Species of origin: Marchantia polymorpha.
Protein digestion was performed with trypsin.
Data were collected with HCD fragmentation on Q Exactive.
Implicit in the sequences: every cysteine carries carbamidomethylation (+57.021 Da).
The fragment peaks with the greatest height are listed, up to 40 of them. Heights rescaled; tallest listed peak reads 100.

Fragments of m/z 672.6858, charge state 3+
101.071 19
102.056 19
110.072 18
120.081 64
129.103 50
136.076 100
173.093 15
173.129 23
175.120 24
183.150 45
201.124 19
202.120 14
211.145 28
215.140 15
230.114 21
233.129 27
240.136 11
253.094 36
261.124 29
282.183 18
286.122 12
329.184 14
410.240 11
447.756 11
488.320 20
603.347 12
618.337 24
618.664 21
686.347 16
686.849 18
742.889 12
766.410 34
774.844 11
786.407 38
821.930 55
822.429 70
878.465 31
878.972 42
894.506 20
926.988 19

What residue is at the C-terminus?
Arginine, i.e. R.

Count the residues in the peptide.
Residues: 17.

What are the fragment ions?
{"y1 +R": 175.120, "y4 +TIV": 488.320, "y5 +D": 603.347, "y6 +Y": 766.410, "y7 +K": 894.506, "y7++": 447.756, "y11++": 686.347, "y12++ +L": 742.889, "y13++ +S": 786.407, "y14++ +A": 821.930, "y15++ +L": 878.465, "y16++ +P": 926.988, "b2 +YP": 261.124, "a2": 233.129, "internal-SL-CO": 173.129, "internal-PL-CO": 183.150, "internal-SL": 201.124, "internal-PL": 211.145, "internal-TI": 215.140, "internal-PLA": 282.183, "internal-ASLG": 329.184, "immonium Q": 101.071, "immonium E": 102.056, "immonium Y": 136.076, "y11++ M+1": 686.849, "y14++ M+1": 822.429, "y15++ M+1": 878.972}

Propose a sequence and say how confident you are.
YPLASLGYEQKYDTIVR
ID confidence: 0.99
Not ruled out: n/a